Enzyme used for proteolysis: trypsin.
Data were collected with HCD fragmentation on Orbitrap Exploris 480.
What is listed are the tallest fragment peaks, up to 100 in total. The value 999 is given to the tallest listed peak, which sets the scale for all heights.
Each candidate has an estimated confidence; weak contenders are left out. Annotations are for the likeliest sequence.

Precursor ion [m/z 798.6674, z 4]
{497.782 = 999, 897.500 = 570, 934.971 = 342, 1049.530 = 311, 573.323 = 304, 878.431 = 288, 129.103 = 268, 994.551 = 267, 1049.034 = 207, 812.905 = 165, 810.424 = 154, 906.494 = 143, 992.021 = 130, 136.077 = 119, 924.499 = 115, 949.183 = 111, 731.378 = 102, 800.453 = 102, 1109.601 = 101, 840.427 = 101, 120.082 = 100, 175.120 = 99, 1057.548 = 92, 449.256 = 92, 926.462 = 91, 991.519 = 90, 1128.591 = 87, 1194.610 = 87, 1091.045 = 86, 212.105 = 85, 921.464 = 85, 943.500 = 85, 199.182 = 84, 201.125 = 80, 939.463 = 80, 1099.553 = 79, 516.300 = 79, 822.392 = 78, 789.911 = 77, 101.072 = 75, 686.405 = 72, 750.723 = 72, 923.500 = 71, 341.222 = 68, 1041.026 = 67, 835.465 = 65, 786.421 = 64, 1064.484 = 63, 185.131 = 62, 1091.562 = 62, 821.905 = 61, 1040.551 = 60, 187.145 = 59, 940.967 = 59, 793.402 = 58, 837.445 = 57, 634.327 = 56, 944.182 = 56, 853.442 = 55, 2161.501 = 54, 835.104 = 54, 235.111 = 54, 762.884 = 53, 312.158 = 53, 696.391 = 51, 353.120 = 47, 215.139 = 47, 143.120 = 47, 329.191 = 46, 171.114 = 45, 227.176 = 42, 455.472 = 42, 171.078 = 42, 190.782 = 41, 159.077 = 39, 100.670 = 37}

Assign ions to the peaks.
y9++ (497.782) | y8 (897.500) | b15++ (934.971) | b17++ 13C (1049.530) | y5 (573.323) | b14++ (878.431) | y9 (994.551) | b17++ (1049.034) | b13++ (812.905) | b16++ 13C (992.021) | imm(Y) (136.077) | b12++ (731.378) | y7 (800.453) | y1 (175.120) | y8++ (449.256) | b15-NH3++ (926.462) | b16++ (991.519) | b18-NH3++ (1091.045) | int. PN (212.105) | a2 (199.182) | int. IS (201.125) | b18++ (1099.553) | y4 (516.300) | imm(Q) (101.072) | y6 (686.405) | b8-NH3 (923.500) | int. IG-CO (143.120) | int. IG (171.114) | b2 (227.176)

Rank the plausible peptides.
LLQNDKDISRYDYMIIDTPPNIGPMLR
How sure: 99%
Other possibilities: nothing close